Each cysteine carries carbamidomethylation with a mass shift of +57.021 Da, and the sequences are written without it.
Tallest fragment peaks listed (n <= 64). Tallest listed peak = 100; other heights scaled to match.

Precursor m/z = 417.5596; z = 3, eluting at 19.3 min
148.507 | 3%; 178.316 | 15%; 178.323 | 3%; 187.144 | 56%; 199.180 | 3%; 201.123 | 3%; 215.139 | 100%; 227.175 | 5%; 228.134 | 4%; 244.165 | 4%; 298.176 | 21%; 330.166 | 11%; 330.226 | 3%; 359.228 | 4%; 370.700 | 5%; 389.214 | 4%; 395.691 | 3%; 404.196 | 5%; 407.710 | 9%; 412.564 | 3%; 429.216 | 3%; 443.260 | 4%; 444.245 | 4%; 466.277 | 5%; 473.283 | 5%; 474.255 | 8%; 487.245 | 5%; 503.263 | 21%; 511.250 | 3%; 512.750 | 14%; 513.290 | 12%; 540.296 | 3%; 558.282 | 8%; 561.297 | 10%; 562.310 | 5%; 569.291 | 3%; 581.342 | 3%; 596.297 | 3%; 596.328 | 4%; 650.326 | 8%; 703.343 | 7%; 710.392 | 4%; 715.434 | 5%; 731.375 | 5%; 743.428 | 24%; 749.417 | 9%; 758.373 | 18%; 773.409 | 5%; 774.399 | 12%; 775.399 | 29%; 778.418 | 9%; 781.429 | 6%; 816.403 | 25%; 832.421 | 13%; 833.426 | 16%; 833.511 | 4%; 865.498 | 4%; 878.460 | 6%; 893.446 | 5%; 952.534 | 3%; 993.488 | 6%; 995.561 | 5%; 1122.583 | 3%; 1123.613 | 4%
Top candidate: LLDDKFEDKK
Confidence: 99%
Could also be: none close
Calculated monoisotopic mass: 1249.6554 Da | Precursor mass error: +1.2 ppm | Share of listed intensity explained: 18% | Bonds covered: 9 of 9 | Observed mass: 1249.657 Da | Order not fixed by the main ion series: none
Labelled peaks: 512.75: y8^2+; 569.29: y9^2+; 503.26: z4; 650.33: z5; 778.42: z6; 893.45: z7; 227.18: b2; 359.23: c3; 474.26: c4; 749.42: c6; 878.46: c7; 993.49: c8; 561.30: c9^2+; 389.21: y6-17^2+; 199.18: a2

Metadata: The sample: organism: Homo sapiens; method: Orbitrap Fusion Lumos, trypsin digest, EThcD. The digest was prepared with trypsin. The peptide ions were fragmented by EThcD.